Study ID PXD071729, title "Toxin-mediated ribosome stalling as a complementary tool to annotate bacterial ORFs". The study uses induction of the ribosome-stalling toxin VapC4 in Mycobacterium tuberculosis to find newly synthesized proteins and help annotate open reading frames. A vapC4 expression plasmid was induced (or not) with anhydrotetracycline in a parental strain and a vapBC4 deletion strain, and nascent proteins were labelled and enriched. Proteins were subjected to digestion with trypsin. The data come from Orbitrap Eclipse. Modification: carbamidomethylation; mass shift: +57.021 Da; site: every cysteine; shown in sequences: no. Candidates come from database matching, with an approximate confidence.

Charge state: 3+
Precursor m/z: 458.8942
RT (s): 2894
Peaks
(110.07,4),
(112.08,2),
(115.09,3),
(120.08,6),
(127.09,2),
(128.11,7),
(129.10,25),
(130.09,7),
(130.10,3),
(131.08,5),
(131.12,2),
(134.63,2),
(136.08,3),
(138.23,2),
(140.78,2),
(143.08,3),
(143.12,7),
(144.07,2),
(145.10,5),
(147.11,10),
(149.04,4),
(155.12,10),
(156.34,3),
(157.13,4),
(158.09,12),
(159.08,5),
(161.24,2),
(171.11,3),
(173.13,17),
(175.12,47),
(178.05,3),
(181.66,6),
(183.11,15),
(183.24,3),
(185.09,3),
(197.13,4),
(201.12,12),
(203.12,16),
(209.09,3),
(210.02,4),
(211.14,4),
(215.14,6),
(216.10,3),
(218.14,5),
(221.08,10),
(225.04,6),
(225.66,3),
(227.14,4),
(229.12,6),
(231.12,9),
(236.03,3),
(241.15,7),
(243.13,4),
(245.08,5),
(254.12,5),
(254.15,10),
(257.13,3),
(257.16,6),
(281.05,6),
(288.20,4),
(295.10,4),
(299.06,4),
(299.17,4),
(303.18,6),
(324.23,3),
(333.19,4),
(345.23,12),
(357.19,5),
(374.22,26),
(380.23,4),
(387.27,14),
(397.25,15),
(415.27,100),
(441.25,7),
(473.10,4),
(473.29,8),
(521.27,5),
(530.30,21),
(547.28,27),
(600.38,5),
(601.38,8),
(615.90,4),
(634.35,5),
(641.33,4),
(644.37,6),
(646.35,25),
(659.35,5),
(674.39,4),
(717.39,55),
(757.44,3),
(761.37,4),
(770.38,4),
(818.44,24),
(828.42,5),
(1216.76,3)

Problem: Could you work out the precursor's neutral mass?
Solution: With 1.00728 as the proton mass, (m/z − 1.00728) × 3 = 1373.661 Da.

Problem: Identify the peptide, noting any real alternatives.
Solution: {"VMVEAADEGVAQR": "99%"}

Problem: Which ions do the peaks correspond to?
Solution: 158.09 [y1-NH3], 175.12 [y1], 203.12 [a2], 231.12 [b2], 303.18 [y2], 357.19 [y3-NH3], 374.22 [y3], 473.29 [y4], 530.30 [y5], 641.33 [y6-H2O], 659.35 [y6]

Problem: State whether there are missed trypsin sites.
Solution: There are none.

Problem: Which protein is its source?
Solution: Phosphoglucosamine mutase (glmM, P9WN41), residues 423 to 435.

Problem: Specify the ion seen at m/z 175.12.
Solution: The peak at m/z 175.12 belongs to y1, i.e. the last residue (R), charge 1+.